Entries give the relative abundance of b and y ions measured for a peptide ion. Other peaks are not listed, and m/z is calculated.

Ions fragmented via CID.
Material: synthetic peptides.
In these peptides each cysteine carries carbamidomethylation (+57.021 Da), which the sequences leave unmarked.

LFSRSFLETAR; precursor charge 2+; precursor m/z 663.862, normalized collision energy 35
• 980.520, 100% b8+
• 823.431, 70% y7+
• 347.204, 50% y3+
• 1152.605, 43% b10+
• 589.330, 28% y5+
• 851.477, 28% b7+
• 736.399, 22% y6+
• 476.246, 20% y4+
• 533.786, 20% y9++
• 504.293, 17% b4+
• 1081.568, 17% b9+
• 607.320, 15% y10++
• 490.270, 13% y8++
• 591.325, 11% b5+
• 261.160, 9% b2+
• 348.192, 9% b3+
• 576.806, 9% b10++
• 738.393, 9% b6+
• 246.156, 7% y2+
• 412.219, 7% y7++
• 369.700, 4% b6++
• 541.287, 4% b9++
• 1066.564, 4% y9+

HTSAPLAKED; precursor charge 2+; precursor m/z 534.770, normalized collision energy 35
• 468.251, 100% b9++
• 830.425, 78% y8+
• 678.357, 63% b7+
• 239.114, 46% b2+
• 672.356, 42% y6+
• 931.473, 40% y9+
• 391.182, 27% y3+
• 339.682, 21% b7++
• 607.320, 19% b6+
• 397.183, 17% b4+
• 743.393, 10% y7+
• 806.452, 10% b8+
• 403.730, 9% b8++
• 462.219, 9% y4+
• 263.087, 7% y2+
• 372.200, 7% y7++
• 575.304, 6% y5+
• 494.236, 5% b5+
• 247.622, 4% b5++
• 326.146, 4% b3+
• 466.240, 4% y9++
• 336.682, 2% y6++
• 415.716, 2% y8++
• 935.495, 2% b9+

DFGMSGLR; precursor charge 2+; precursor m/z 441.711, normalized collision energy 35
• 620.318, 100% y6+
• 432.257, 58% y4+
• 263.103, 34% b2+
• 320.124, 18% b3+
• 345.224, 10% y3+
• 451.165, 9% b4+
• 563.297, 9% y5+
• 538.197, 6% b5+
• 175.119, 4% y1+
• 384.197, 4% y7++
• 708.302, 2% b7+

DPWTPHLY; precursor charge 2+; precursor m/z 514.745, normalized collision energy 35
• 529.277, 100% y4+
• 399.166, 86% b3+
• 630.325, 86% y5+
• 408.706, 66% y6++
• 500.214, 64% b4+
• 816.404, 61% y6+
• 424.208, 59% b7++
• 457.232, 53% y7++
• 295.165, 37% y2+
• 432.224, 31% y3+
• 734.326, 26% b6+
• 367.666, 22% b6++
• 182.081, 17% y1+
• 213.087, 17% b2+
• 847.410, 13% b7+
• 597.267, 1% b5+

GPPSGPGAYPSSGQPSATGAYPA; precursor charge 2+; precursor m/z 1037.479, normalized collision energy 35
• 784.362, 100% b9+
• 1240.559, 73% b14+
• 1290.596, 63% y14+
• 1887.851, 60% b21+
• 834.399, 42% y9+
• 621.299, 23% b8+
• 1724.787, 17% b20+
• 1495.681, 14% b17+
• 1019.479, 13% y11+
• 1453.659, 13% y15+
• 968.447, 9% b11+
• 350.171, 8% y3+
• 1106.511, 7% y12+
• 579.277, 5% y6+
• 1055.479, 5% b12+
• 1112.501, 5% b13+
• 1596.729, 5% b18+
• 881.415, 4% b10+
• 962.458, 3% y10+
• 1424.644, 3% b16+
• 396.188, 2% b5+
• 1193.543, 2% y13+
• 1678.771, 2% y18+
• 1735.792, 2% y19+
• 339.166, 1% b4+
• 478.230, 1% y5+
• 650.314, 1% y7+

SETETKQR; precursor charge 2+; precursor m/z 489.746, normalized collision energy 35
• 381.709, 100% y6++
• 762.410, 41% y6+
• 532.320, 27% y4+
• 661.363, 24% y5+
• 447.172, 18% b4+
• 303.178, 16% y2+
• 217.082, 14% b2+
• 446.230, 11% y7++
• 175.119, 9% y1+
• 431.272, 9% y3+
• 804.373, 5% b7+
• 318.130, 4% b3+
• 548.220, 4% b5+
• 266.664, 3% y4++
• 402.690, 2% b7++
• 676.315, 2% b6+

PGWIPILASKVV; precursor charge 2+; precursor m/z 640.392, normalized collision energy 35
• 581.853, 100% b11++
• 826.540, 82% y8+
• 454.245, 38% b4+
• 341.161, 28% b3+
• 616.403, 23% y6+
• 777.466, 15% b7+
• 848.503, 14% b8+
• 1063.630, 14% b10+
• 664.382, 11% b6+
• 503.319, 10% y5+
• 939.624, 8% y9+
• 432.282, 7% y4+
• 935.535, 7% b9+
• 532.319, 6% b10++
• 563.355, 6% y10++
• 551.298, 4% b5+
• 591.866, 4% y11++
• 1125.703, 3% y10+
• 217.155, 2% y2+
• 345.250, 2% y3+
• 413.773, 2% y8++
• 729.487, 2% y7+
• 1162.698, 2% b11+
• 1182.724, 2% y11+
• 470.315, 1% y9++

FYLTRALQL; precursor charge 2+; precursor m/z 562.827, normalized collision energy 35
• 497.279, 100% b8++
• 814.515, 64% y7+
• 865.493, 62% b7+
• 489.293, 56% y8++
• 311.139, 33% b2+
• 701.430, 28% y6+
• 260.160, 18% y2+
• 424.223, 14% b3+
• 681.372, 14% b5+
• 752.409, 12% b6+
• 600.383, 9% y5+
• 993.552, 9% b8+
• 373.245, 5% y3+
• 433.250, 5% b7++
• 444.282, 5% y4+
• 525.271, 4% b4+
• 407.761, 3% y7++
• 977.578, 2% y8+

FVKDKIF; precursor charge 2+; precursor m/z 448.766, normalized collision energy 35
• 650.387, 100% y5+
• 366.226, 41% b6++
• 731.445, 40% b6+
• 166.086, 25% y1+
• 375.239, 22% b3+
• 618.361, 21% b5+
• 247.144, 20% b2+
• 325.697, 20% y5++
• 522.292, 15% y4+
• 279.170, 10% y2+
• 490.266, 7% b4+
• 749.456, 7% y6+
• 407.265, 4% y3+

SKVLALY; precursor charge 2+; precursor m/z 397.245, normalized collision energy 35
• 612.408, 100% b6+
• 182.081, 60% y1+
• 428.287, 42% b4+
• 366.202, 30% y3+
• 578.355, 20% y5+
• 499.324, 17% b5+
• 295.165, 16% y2+
• 216.134, 15% b2+
• 306.708, 4% b6++
• 479.286, 3% y4+
• 315.203, 2% b3+

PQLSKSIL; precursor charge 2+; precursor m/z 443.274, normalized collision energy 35
• 660.429, 100% y6+
• 226.119, 63% b2+
• 377.727, 49% b7++
• 547.345, 32% y5+
• 339.203, 22% b3+
• 426.235, 20% b4+
• 554.330, 20% b5+
• 754.446, 17% b7+
• 788.488, 12% y7+
• 641.362, 7% b6+
• 132.102, 5% y1+
• 245.186, 5% y2+
• 321.184, 5% b6++
• 394.747, 5% y7++
• 460.313, 5% y4+
• 277.668, 2% b5++

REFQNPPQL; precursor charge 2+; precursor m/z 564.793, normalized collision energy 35
• 675.321, 100% b5+
• 454.266, 99% y4+
• 499.246, 40% b8++
• 357.213, 8% y3+
• 772.374, 6% b6+
• 386.690, 4% b6++
• 433.219, 4% b3+
• 435.217, 4% b7++
• 696.367, 2% y6+
• 997.485, 2% b8+
• 286.151, 1% b2+
• 843.436, 1% y7+